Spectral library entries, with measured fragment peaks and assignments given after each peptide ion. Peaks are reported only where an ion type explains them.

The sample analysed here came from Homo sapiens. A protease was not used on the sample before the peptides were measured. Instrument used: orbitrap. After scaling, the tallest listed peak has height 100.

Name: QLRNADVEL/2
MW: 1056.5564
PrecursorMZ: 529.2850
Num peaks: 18
132.10 15 y(1)+
201.12 3 int. VE-CO
225.12 2 b(2)-NH3+
229.12 2 int. VE
243.13 18 y(2)-H2O+
349.68 3 b(6)++
457.22 2 int. RNAD
495.27 4 b(4)-NH3+
512.29 2 b(4)+
566.30 4 b(5)-NH3+
583.33 2 b(5)+
680.35 31 b(6)-H2O+
681.33 15 b(6)-NH3+
698.36 100 b(6)+
780.40 3 b(7)-NH3+
797.43 14 b(7)+
898.47 9 a(8)+
926.47 10 b(8)+
Reliability: very high

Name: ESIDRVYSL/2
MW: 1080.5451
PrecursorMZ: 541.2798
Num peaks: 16
132.10 44 y(1)+
136.08 100 imm. Y
189.09 16 a(2)+
199.07 15 b(2)-H2O+
201.12 8 y(2)-H2O+
219.13 36 y(2)+
472.25 46 int. SIDR
583.28 74 b(5)-H2O+
601.29 23 b(5)+
637.37 10 y(5)+
682.35 44 b(6)-H2O+
752.39 61 y(6)+
845.41 26 b(7)-H2O+
865.48 40 y(7)+
932.45 16 b(8)-H2O+
952.51 23 y(8)+
Reliability: very high

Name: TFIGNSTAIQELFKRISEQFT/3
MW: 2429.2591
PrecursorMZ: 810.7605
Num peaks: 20
120.08 50 imm. F
171.11 6 int. IG
173.13 5 int. IS-CO
201.12 5 int. IS
221.13 100 a(2)+
242.15 4 int. IQ
249.12 34 b(2)+
880.45 11 y(7)+
1008.55 7 y(8)+
1155.62 18 y(9)+
1268.71 18 y(10)+
1397.74 19 y(11)+
1508.79 14 y(12)-NH3+
1525.80 36 y(12)+
1638.89 15 y(13)+
1709.92 11 y(14)+
1879.99 5 y(16)-H2O+
2051.06 5 y(18)-H2O+
2069.07 14 y(18)+
2182.16 8 y(19)+
Reliability: very high

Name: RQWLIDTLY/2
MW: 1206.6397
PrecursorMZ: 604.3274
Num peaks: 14
136.08 100 imm. Y
159.09 14 imm. W
182.08 17 y(1)+
199.07 5 int. DT-H2O
217.08 4 int. DT
471.25 6 b(3)+
556.34 8 a(4)+
584.33 27 b(4)+
669.42 10 a(5)+
697.42 16 b(5)+
812.44 68 b(6)+
885.49 13 a(7)+
895.48 30 b(7)-H2O+
913.49 28 b(7)+
Reliability: very high